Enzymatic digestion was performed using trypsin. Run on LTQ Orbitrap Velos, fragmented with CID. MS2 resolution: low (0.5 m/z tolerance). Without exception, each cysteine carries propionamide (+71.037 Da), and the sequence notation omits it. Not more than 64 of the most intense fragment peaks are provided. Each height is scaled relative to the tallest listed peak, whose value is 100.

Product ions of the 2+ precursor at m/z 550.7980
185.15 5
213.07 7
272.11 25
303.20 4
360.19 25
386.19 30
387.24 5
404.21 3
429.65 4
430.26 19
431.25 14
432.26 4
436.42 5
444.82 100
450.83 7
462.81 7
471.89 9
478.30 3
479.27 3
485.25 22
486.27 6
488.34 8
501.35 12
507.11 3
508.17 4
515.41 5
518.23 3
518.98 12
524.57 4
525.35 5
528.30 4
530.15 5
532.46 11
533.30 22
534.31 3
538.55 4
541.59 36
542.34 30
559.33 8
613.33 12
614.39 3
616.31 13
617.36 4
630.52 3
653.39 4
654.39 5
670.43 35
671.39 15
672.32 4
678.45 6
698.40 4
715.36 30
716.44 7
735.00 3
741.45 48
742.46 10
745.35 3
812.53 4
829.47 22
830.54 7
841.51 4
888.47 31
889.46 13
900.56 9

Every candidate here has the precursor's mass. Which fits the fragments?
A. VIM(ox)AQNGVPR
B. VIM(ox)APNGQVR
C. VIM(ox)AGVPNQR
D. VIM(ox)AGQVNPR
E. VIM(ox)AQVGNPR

D = VIM(ox)AGQVNPR. Compare the matched b and y ions: 12 for A, 9 for B, 11 for C, 16 for D and 14 for E.

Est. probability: 0.99
Labelled peaks:
mz,ion
185.15,a2
213.07,b2
272.11,y2
360.19,b3
386.19,y3
387.24,y3 M+1
431.25,b4
432.26,b4 M+1
444.82,y8^2+
485.25,y4
486.27,y4 M+1
488.34,b5
501.35,y9^2+
541.59,parent-H2O^2+
613.33,y5
614.39,y5 M+1
616.31,b6
617.36,b6 M+1
653.39,y6-NH3
670.43,y6
671.39,y6 M+1
698.40,b7-NH3
715.36,b7
716.44,b7 M+1
741.45,y7
742.46,y7 M+1
829.47,b8
830.54,b8 M+1
888.47,y8
889.46,y8 M+1